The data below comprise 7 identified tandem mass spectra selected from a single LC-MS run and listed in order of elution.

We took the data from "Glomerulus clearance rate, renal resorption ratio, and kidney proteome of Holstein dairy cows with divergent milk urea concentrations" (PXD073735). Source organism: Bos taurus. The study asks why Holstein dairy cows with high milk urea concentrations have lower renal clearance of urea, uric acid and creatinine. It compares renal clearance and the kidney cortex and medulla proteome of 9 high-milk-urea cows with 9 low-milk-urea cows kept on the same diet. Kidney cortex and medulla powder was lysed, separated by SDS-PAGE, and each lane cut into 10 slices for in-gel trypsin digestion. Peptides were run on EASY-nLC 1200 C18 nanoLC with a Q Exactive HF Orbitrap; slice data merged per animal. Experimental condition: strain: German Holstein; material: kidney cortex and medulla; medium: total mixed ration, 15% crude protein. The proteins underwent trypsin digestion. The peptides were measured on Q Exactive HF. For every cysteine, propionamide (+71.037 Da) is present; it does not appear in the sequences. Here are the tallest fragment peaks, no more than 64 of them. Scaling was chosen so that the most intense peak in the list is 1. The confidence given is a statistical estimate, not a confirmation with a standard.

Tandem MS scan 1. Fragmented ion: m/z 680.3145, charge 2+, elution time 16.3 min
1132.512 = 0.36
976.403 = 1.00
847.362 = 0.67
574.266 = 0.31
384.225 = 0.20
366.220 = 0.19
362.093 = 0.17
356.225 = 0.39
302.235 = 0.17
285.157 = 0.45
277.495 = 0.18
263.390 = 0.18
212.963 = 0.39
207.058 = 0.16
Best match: AGVGVEGSEGGGGGGGR
Assignment confidence: 90%
Precursor error: -2.2 ppm; Taxon: Bos taurus
Peaks accounted for: 285.157 b4, 366.220 b5-H2O, 384.225 b5, 574.266 y8, 847.362 y11, 976.403 y12, 1132.512 y14

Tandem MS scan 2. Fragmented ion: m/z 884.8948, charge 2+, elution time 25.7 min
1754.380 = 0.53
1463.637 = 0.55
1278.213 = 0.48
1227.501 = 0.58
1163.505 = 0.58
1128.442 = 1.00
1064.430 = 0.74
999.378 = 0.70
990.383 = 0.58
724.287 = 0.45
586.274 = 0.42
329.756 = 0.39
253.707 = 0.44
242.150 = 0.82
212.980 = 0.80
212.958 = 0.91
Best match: IQGGSVVEM(ox)QGDEM(ox)TR
Assignment confidence: 90%
Precursor error: -1.0 ppm; Taxon: Bos taurus
Peaks accounted for: 242.150 b2, 724.287 y6, 999.378 y8, 1064.430 y9-CH4SO, 1128.442 y9, 1163.505 y10-CH4SO, 1227.501 y10, 1463.637 y14-CH4SO

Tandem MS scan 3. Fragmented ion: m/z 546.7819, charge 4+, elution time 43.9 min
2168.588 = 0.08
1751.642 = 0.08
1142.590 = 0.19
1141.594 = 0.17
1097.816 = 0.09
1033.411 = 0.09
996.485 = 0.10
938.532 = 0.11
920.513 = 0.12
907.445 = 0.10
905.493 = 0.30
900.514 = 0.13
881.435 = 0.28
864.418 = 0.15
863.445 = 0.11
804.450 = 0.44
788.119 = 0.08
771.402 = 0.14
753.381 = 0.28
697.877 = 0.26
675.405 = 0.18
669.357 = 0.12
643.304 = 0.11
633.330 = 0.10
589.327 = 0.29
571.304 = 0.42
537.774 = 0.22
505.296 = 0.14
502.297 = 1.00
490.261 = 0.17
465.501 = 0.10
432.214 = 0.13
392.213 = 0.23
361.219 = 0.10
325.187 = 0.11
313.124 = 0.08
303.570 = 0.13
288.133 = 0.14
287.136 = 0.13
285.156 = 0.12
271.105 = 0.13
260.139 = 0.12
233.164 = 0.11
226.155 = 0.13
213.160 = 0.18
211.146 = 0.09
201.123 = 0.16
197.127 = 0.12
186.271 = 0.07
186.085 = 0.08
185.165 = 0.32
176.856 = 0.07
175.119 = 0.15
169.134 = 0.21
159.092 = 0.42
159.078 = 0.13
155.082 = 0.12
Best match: NAVTQEFGPVPDTARYYKK
Assignment confidence: 90%
Precursor error: -1.2 ppm; Taxon: Bos taurus
Peaks accounted for: 186.085 b2, 285.156 b3, 571.304 y9++, 643.304 b6, 669.357 y11++, 697.877 y12++, 771.402 y13++, 1141.594 y9, 1142.590 y9 M+1
Looks chimeric with: KVPQVSTPTLVEVSR (3+), giving 175.119 y1, 361.219 y3, 490.261 y4, 589.327 y5, 900.514 y8, 938.532 b9

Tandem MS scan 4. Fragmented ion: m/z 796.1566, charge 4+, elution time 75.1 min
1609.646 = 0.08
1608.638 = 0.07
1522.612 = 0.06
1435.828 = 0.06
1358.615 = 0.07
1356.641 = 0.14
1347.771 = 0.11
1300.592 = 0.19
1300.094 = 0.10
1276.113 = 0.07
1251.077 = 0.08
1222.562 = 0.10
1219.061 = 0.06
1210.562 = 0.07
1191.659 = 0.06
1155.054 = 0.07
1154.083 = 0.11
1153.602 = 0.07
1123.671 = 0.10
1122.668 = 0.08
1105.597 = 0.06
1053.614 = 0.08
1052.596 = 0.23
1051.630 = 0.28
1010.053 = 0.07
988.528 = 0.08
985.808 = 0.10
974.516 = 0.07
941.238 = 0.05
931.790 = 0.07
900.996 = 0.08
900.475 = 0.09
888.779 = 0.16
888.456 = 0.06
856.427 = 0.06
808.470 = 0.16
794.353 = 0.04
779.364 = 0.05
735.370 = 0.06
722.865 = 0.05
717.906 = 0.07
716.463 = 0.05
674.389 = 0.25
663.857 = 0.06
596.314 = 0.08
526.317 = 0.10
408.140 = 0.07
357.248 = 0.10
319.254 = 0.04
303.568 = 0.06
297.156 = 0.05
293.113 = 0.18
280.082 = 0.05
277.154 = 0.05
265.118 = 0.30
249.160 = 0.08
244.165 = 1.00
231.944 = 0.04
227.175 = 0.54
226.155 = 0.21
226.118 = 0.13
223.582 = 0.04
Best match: IIYEDDQCLAFHDISPQAPTHFLVIPK
Assignment confidence: 90%
Precursor error: +0.6 ppm
Peaks accounted for: 226.155 y2-H2O, 227.175 b2, 244.165 y2, 297.156 int. PQA, 357.248 y3, 408.140 int. YED, 526.317 y9++, 596.314 int. PTHFL, 674.389 y12++, 716.463 y6, 717.906 y13++, 888.456 y23+++, 985.808 y25+++, 1051.630 y9, 1122.668 y10, 1123.671 y10 M+1, 1347.771 y12

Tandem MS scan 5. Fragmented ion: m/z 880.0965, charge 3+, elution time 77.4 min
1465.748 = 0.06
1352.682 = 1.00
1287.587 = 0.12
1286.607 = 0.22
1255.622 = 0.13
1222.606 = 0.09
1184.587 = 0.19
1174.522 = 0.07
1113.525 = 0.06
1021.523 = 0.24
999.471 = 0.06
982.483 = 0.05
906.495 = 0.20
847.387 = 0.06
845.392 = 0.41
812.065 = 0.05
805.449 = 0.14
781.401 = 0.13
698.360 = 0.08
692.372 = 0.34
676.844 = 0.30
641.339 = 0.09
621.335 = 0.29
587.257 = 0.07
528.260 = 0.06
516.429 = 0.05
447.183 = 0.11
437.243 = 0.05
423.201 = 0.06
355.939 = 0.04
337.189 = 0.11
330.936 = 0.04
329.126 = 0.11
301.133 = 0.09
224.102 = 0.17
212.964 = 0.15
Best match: GHGIYLGM(ox)PGCLPAYDTLAGEFIR
Assignment confidence: 99%
Precursor error: -1.6 ppm; Taxon: Bos taurus
Peaks accounted for: 329.126 int. PGC, 423.201 b8++, 447.183 int. PAYD, 528.260 b5, 587.257 b11++, 621.335 y5, 641.339 b6, 676.844 y12++, 692.372 y6, 698.360 b7, 781.401 b8-CH4SO, 805.449 y7, 845.392 b8, 906.495 y8, 999.471 b10, 1021.523 y9, 1184.587 y10, 1222.606 y22++, 1255.622 y11, 1286.607 b12, 1352.682 y12, 1465.748 y13

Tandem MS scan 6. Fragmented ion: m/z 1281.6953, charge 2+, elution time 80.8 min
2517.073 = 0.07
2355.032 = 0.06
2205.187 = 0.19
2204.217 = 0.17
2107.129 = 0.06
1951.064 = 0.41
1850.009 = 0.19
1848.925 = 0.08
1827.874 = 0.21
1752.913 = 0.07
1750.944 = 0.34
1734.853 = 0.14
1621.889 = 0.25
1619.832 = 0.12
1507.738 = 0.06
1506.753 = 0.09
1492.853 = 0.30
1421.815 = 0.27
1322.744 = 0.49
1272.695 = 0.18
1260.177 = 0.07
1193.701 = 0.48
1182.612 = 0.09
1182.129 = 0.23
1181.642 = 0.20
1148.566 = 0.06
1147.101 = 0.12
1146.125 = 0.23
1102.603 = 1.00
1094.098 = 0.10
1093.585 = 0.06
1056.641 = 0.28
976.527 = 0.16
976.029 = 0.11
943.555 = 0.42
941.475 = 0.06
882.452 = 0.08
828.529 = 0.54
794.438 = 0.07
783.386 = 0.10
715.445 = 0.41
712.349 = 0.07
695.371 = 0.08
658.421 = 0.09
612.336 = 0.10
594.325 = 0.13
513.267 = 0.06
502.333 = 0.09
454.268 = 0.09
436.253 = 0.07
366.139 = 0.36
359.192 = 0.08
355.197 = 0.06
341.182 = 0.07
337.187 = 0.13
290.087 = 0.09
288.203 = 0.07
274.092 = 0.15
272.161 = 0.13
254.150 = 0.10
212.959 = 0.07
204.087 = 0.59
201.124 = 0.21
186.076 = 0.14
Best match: TVASPGVTVEEAVEHIDIGGVTLLR
Assignment confidence: 99%
Precursor error: +2.3 ppm; Taxon: Bos taurus
Peaks accounted for: 201.124 b2, 254.150 b3-H2O, 272.161 b3, 288.203 y2, 341.182 b4-H2O, 355.197 int. VASP, 359.192 b4, 454.268 int. PGVTV, 502.333 y4, 513.267 b6, 594.325 b7-H2O, 612.336 b7, 658.421 y6, 695.371 b8-H2O, 715.445 y7, 794.438 b9-H2O, 828.529 y8, 943.555 y9, 976.029 y18++, 976.527 y18++ M+1, 1056.641 y10, 1093.585 y21-H2O++, 1094.098 y21-NH3++, 1102.603 y21++, 1146.125 y22++, 1181.642 y23++, 1193.701 y11, 1272.695 parent-H2O++, 1322.744 y12, 1421.815 y13, 1492.853 y14, 1506.753 b15, 1619.832 b16, 1621.889 y15, 1734.853 b17, 1750.944 y16, 1850.009 y17, 1951.064 y18, 2107.129 y20, 2204.217 y21

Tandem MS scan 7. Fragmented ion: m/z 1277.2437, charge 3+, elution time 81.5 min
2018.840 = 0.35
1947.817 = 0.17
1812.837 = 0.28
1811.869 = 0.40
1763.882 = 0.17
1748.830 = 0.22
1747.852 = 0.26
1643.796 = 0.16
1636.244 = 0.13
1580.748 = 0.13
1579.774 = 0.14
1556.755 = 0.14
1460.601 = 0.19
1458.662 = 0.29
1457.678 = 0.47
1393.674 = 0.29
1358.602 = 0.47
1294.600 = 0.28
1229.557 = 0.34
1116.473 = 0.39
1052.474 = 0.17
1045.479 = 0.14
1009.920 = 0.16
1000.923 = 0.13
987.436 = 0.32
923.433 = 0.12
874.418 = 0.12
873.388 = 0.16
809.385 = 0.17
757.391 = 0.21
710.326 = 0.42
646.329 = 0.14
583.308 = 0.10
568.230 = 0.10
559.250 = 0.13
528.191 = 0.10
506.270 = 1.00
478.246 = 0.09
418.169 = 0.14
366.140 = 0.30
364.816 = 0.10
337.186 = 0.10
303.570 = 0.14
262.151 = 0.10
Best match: GSDWLGDQDAIHYMTEQAPASVVELENYGM(ox)PFSR
Assignment confidence: 90%
Precursor error: +1.5 ppm; Taxon: Bos taurus
Peaks accounted for: 262.151 y2, 506.270 y4, 559.250 b5, 583.308 int. PASVVE, 646.329 y6-CH4SO, 710.326 y6, 873.388 y7, 923.433 y8-CH4SO, 987.436 y8, 1000.923 b18-H2O++, 1009.920 b18++, 1052.474 y9-CH4SO, 1116.473 y9, 1229.557 y10, 1294.600 y11-CH4SO, 1358.602 y11, 1393.674 y12-CH4SO, 1457.678 y12, 1556.755 y13, 1579.774 y14-CH4SO, 1636.244 y29++, 1643.796 y14, 1747.852 y16-CH4SO, 1811.869 y16, 1947.817 b17, 2018.840 b18